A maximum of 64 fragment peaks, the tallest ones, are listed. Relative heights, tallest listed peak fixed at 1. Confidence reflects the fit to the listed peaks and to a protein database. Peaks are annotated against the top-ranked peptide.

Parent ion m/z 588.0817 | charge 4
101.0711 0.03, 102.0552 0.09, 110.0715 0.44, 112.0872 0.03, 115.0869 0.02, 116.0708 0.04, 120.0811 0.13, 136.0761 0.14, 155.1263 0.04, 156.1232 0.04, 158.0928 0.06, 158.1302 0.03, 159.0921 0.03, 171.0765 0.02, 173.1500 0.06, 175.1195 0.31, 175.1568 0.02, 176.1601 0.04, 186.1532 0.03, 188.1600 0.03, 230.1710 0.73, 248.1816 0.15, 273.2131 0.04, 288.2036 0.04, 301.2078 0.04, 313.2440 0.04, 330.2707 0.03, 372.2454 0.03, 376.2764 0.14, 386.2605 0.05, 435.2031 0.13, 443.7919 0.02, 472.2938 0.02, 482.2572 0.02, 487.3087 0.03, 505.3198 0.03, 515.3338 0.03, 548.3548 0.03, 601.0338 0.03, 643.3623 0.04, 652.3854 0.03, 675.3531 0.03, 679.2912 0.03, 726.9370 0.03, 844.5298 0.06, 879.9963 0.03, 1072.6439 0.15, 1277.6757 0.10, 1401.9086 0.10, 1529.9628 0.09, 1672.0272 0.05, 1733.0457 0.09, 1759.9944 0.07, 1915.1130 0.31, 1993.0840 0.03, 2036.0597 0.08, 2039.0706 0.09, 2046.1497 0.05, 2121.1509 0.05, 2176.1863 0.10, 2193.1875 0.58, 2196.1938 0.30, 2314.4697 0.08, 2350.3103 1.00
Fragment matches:
* 175.1195 = y1
* 435.2031 = y3
* 1277.6757 = y8
* 844.5298 = b3
* 1072.6439 = b5
* 1672.0272 = b8
* 1915.1130 = b10
* 2046.1497 = b11
* 158.0928 = y1-NH3
* 101.0711 = imm(Q)
* 102.0552 = imm(E)
* 112.0872 = imm(R-NH3)
* 230.1710 = intact tag
Sequence: [TMT6plex]-QEK[TMT6plex]IDK[TMT6plex]LEQDMER
Chance of being right: 99%
Precursor error: -0.1 ppm | Source protein: Zinc finger CCCH domain-containing protein 15 (ZC3H15, Q8WU90) | Protein positions: 264-276 | Measured neutral mass: 2348.298 Da

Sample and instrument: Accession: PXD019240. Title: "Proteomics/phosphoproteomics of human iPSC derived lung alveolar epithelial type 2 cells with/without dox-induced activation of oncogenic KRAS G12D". Sample species: Homo sapiens. Experimental condition: strain: iPSC line with NKX2-1 GFP and SFTPC tdTomato reporters; material: iPSC-derived alveolar epithelial type 2 cells; genotype: doxycycline-inducible KRAS G12D in AAVS1; extract: whole proteome; tmt mix: doxycycline vs vehicle. For digestion, trypsin was used. MS instrument: Q Exactive HF-X. Peaks come from MaxQuant's processed lists, in which most multiply charged fragments are given as 1+.